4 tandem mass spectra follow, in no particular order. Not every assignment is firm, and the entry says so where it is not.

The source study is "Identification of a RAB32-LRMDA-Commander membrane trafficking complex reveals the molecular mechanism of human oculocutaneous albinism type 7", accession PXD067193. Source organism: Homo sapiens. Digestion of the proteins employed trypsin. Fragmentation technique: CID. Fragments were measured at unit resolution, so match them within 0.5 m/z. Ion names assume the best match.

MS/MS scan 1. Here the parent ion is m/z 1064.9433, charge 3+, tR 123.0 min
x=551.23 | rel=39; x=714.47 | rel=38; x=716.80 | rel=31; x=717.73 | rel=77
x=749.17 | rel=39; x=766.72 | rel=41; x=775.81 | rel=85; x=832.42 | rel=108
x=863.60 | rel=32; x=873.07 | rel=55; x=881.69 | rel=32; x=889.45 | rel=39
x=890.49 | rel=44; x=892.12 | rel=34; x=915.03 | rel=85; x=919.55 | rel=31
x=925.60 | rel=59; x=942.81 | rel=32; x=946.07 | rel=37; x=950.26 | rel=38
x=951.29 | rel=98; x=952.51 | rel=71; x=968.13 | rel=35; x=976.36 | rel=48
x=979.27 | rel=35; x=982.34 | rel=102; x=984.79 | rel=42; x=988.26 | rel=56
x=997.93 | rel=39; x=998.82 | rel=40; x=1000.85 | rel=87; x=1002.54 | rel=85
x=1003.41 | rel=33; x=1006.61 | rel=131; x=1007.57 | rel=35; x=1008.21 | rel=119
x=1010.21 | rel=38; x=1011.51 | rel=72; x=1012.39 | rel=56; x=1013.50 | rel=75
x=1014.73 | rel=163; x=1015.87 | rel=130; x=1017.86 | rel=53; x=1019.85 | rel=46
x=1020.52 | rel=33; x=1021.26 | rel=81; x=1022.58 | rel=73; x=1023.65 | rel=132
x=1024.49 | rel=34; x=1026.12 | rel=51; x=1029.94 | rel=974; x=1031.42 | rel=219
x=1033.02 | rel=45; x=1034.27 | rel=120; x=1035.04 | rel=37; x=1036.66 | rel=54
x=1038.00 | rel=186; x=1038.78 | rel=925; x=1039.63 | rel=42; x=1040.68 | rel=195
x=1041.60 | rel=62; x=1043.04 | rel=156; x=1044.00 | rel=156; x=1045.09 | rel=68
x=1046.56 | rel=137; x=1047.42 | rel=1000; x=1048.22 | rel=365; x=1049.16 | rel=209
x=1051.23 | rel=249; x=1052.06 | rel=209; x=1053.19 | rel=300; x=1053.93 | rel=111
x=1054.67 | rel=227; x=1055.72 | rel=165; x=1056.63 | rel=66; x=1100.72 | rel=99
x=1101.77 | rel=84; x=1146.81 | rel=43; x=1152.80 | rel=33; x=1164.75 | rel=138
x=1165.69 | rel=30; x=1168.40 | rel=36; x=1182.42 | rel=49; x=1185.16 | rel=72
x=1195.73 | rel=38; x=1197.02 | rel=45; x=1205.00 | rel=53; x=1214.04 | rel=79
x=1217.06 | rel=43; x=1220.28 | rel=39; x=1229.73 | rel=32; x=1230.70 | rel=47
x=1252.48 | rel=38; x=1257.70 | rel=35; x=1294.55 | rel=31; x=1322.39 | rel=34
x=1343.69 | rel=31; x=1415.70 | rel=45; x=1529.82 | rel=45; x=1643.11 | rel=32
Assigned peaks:
y(6): 890.49
y(8): 1100.72
y(9): 1229.73
y(10): 1343.69
y(12): 1529.82
y(17)++: 1034.27
y(20)++: 1195.73
b(12)++: 775.81
b(13)++: 832.42
b(16)++: 982.34
b(17)++: 1046.56
y(8) isotope: 1101.77
Proposed peptide: (+229.16)-QLIMSPLITSHVIGENEPLTSVLNK(+229.16) picked at isotope +1
Conf.: weak, 60%

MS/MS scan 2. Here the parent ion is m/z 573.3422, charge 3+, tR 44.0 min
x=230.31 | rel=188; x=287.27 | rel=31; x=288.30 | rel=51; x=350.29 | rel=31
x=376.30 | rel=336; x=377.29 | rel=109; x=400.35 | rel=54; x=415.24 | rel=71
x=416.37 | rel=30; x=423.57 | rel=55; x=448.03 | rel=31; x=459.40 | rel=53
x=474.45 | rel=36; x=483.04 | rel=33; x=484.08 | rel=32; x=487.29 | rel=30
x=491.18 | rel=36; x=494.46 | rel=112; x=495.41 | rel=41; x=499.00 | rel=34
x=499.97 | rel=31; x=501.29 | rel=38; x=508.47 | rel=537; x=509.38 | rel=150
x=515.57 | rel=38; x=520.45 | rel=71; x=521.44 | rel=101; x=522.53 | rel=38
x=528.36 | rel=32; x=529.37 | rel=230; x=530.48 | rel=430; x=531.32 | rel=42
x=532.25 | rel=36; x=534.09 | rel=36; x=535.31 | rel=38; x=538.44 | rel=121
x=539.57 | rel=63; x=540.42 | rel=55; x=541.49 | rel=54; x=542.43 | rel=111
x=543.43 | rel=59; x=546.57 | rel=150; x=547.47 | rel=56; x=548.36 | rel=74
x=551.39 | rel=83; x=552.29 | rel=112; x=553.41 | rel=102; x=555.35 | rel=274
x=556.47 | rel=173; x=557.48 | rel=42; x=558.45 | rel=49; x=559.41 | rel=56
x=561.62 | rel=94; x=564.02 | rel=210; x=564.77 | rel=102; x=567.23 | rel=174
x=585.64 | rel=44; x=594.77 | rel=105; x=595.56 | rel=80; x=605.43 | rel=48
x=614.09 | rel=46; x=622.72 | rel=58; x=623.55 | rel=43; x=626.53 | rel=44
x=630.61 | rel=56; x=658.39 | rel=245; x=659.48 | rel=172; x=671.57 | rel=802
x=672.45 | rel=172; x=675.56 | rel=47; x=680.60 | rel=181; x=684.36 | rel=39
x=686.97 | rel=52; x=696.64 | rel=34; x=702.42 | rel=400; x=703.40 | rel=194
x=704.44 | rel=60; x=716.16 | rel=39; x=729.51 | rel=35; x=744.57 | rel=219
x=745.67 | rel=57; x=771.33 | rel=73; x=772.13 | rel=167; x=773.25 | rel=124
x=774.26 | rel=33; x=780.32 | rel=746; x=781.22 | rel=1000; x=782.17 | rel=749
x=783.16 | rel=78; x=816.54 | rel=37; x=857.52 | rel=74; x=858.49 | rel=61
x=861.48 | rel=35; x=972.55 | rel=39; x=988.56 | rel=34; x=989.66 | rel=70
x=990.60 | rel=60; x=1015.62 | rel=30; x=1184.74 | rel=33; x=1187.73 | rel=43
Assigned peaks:
y(1): 376.30
y(2): 491.18
y(3): 548.36
y(5): 702.42
y(6)++: 530.48
y(7)++: 594.77
b(1): 287.27
b(2): 400.35
b(3): 529.37
b(4): 658.39
b(5): 1015.62
b(5)++: 508.47
b(9)++: 671.57
y(6)-H2O++: 521.44
precursor-H2O+++: 567.23
y(1) isotope: 377.29
y(5) isotope: 703.40
Proposed peptide: (+229.16)-GLEEK(+229.16)PGGDK(+229.16) picked at isotope +1
Conf.: very strong, 99%
Formula: C67[13C]12H132N15[15N]3O23
Taxon: Homo sapiens
Stretches of unproven order: P6-G7

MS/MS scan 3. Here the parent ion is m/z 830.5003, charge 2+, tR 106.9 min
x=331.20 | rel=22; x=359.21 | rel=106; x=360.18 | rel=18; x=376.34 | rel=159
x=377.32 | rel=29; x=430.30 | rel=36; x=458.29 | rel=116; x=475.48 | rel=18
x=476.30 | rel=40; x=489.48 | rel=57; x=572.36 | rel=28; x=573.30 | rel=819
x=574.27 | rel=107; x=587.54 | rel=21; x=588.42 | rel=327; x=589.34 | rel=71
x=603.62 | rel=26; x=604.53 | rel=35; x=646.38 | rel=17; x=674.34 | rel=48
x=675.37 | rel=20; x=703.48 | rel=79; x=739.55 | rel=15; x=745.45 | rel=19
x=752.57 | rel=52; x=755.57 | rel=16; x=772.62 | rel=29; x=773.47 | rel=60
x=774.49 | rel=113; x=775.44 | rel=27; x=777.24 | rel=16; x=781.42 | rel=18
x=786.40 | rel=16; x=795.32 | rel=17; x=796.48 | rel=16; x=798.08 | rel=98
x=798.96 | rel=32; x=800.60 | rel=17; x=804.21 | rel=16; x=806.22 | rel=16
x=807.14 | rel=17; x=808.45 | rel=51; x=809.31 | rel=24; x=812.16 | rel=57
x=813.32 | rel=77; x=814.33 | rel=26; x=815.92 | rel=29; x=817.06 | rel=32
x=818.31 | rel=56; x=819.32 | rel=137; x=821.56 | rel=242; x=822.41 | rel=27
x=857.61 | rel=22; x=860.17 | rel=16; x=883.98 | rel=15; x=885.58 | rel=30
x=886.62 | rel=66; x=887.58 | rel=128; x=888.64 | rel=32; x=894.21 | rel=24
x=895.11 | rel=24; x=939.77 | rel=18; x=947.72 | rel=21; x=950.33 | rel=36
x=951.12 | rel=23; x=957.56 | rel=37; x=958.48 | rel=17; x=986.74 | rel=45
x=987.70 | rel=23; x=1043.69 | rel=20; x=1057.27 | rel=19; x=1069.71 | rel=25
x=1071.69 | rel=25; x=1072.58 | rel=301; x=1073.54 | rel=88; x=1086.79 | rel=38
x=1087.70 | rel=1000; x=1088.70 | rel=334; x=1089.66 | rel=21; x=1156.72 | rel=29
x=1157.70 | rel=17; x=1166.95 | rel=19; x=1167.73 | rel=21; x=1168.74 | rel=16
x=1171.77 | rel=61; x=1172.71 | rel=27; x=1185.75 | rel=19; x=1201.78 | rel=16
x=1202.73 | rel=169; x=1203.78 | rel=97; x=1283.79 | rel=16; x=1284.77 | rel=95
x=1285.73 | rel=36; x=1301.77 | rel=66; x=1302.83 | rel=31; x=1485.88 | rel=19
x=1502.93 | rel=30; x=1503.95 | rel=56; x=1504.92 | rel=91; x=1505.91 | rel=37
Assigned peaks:
y(1): 376.34
y(2): 489.48
y(3): 588.42
y(4): 703.48
y(5): 774.49
y(6): 887.58
y(7): 986.74
y(8): 1087.70
y(9): 1202.73
y(10): 1301.77
b(1): 359.21
b(2): 458.29
b(3): 573.30
b(4): 674.34
b(5): 773.47
b(6): 886.62
b(7): 957.56
b(8): 1072.58
b(9): 1171.77
b(10): 1284.77
y(8)-H2O: 1069.71
a(1): 331.20
a(2): 430.30
precursor-H2O++: 821.56
b(1) isotope: 360.18
y(1) isotope: 377.32
b(3) isotope: 574.27
y(3) isotope: 589.34
b(4) isotope: 675.37
y(5) isotope: 775.44
y(6) isotope: 888.64
b(7) isotope: 958.48
y(7) isotope: 987.70
b(8) isotope: 1073.54
y(8) isotope: 1088.70
b(9) isotope: 1172.71
y(9) isotope: 1203.78
b(10) isotope: 1285.73
y(10) isotope: 1302.83
Proposed peptide: (+229.16)-EVN(+0.98)TVLADVIK(+229.16)
Conf.: very strong, 98%
Formula: C69[13C]8H132N14[15N]2O23
Taxon: Homo sapiens
Stretches of unproven order: none

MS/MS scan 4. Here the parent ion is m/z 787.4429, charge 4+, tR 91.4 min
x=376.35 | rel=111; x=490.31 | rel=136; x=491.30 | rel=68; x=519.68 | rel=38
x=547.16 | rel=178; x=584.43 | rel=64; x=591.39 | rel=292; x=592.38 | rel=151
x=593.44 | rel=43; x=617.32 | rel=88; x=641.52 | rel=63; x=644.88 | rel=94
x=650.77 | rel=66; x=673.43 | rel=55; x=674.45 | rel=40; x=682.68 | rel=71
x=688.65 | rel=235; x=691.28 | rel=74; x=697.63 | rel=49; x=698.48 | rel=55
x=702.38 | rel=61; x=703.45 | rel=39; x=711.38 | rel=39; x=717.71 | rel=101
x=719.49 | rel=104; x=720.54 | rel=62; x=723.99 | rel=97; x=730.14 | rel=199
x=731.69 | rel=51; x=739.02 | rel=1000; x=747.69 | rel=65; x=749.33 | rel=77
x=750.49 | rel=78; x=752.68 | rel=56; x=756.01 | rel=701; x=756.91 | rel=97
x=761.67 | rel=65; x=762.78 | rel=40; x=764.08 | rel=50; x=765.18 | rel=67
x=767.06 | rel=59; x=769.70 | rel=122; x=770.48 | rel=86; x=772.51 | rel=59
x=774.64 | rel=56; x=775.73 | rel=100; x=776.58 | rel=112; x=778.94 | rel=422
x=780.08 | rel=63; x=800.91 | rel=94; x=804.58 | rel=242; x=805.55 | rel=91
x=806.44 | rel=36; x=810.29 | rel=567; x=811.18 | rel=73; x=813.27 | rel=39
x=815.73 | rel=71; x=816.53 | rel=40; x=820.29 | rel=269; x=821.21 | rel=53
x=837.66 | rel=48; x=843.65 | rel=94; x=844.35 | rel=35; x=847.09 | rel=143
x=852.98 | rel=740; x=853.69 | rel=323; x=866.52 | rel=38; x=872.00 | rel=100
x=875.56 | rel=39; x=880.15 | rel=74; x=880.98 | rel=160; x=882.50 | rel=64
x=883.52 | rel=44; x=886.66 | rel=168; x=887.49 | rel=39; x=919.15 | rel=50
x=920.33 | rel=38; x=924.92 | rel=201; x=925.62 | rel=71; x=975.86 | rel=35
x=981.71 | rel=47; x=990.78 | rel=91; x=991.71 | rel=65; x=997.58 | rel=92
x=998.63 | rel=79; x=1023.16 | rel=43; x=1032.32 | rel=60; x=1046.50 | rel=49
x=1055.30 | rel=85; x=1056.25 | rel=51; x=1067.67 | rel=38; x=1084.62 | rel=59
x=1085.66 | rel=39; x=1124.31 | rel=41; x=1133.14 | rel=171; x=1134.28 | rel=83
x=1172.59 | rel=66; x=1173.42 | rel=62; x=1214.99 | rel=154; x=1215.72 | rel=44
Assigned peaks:
y(1): 376.35
y(2): 490.31
y(3): 591.39
y(4): 719.49
y(5): 882.50
y(6): 997.58
y(7): 1084.62
y(13)++: 990.78
y(14)++: 1055.30
b(5): 804.58
b(10)++: 820.29
b(10)+++: 547.16
b(14)+++: 688.65
b(15)+++: 717.71
b(16)++: 1133.14
b(16)+++: 756.01
b(17)++: 1214.99
b(17)+++: 810.29
b(18)+++: 852.98
b(19)+++: 886.66
b(4)-H2O: 673.43
a(5): 776.58
y(3) isotope: 592.38
y(4) isotope: 720.54
b(5) isotope: 805.55
y(7) isotope: 1085.66
Proposed peptide: (+229.16)-VFQSLPHENK(+229.16)PLTLSN(+0.98)YQTNK(+229.16)
Conf.: strong, 85%
Formula: C134[13C]12H231N32[15N]3O41
Taxon: Homo sapiens
Stretches of unproven order: V1-L5, P6-H7, N9-K10, P11-L14